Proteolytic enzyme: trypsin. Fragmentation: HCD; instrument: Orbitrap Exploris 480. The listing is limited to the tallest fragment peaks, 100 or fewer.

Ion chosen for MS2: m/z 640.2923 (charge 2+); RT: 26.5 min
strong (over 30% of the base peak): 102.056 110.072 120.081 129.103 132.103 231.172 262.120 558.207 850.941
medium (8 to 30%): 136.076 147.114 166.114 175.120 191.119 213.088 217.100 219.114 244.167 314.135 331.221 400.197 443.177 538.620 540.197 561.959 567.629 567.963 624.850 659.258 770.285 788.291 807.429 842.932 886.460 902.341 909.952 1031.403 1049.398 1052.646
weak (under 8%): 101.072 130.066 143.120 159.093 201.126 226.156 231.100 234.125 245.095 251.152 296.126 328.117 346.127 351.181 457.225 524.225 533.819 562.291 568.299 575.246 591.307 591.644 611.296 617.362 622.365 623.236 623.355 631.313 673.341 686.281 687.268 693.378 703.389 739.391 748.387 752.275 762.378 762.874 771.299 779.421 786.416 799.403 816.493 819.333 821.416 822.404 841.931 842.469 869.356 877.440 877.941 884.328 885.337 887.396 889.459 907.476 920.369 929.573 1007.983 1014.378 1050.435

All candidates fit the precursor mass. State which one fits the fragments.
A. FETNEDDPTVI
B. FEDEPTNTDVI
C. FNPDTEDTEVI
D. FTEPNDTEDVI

Candidate C, FNPDTEDTEVI. b and y ions matched: 3 for A, 3 for B, 5 for C and 3 for D.

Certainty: 99%
Peak assignments: y1 (132.10), y2 (231.17), b2 (262.12), b5 (575.25), b8 (920.37), b2-NH3 (245.10), b6-H2O (686.28), b6-NH3 (687.27), b9-H2O (1031.40), a2 (234.13), int. PDT-H2O (296.13), int. PDT (314.14), int. DTE-H2O (328.12), int. DTE (346.13), int. PDTE (443.18), int. PDTED (558.21), int. PDTEDT (659.26), imm(E) (102.06), imm(F) (120.08)
Probably mixed in: RQDGPGKPSRWEEFTIEYHPK [z=4] - y1 (147.11), y2 (244.17), b3 (400.20), b6 (611.30), b7 (739.39), y6 (786.42)